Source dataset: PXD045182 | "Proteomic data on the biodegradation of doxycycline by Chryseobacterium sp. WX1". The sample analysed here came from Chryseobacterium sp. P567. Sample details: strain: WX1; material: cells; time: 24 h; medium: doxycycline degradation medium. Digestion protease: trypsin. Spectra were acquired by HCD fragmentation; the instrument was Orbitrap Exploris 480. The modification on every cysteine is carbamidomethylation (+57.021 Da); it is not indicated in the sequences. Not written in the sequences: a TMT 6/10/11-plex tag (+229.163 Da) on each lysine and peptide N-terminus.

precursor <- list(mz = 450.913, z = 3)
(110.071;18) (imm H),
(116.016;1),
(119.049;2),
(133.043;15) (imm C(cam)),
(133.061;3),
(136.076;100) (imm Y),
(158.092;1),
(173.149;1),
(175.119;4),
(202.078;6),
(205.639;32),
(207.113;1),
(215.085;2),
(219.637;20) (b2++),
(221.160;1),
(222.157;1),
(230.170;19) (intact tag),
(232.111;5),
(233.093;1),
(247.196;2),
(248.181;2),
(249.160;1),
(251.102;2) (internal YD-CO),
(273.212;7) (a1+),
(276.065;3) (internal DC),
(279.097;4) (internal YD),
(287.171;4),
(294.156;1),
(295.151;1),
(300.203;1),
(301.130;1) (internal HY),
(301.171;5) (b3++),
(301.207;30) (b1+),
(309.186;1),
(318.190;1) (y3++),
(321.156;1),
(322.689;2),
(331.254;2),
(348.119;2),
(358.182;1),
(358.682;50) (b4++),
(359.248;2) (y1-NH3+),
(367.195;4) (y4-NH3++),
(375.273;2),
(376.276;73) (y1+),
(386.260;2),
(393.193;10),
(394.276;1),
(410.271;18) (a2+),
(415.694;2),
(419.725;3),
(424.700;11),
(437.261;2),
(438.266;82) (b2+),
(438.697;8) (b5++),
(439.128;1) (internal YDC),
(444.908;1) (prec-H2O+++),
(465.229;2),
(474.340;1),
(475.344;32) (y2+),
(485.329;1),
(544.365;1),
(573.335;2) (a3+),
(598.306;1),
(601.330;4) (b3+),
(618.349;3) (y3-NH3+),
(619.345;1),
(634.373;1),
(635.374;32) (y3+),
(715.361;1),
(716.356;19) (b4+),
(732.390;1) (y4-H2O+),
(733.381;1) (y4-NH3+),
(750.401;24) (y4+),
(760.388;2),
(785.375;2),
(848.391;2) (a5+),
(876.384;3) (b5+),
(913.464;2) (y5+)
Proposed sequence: AHYDCVK 99%
Backbone bonds with an ion: 6 of 6; Measured neutral mass: 1349.717 Da; Order taken from the database: none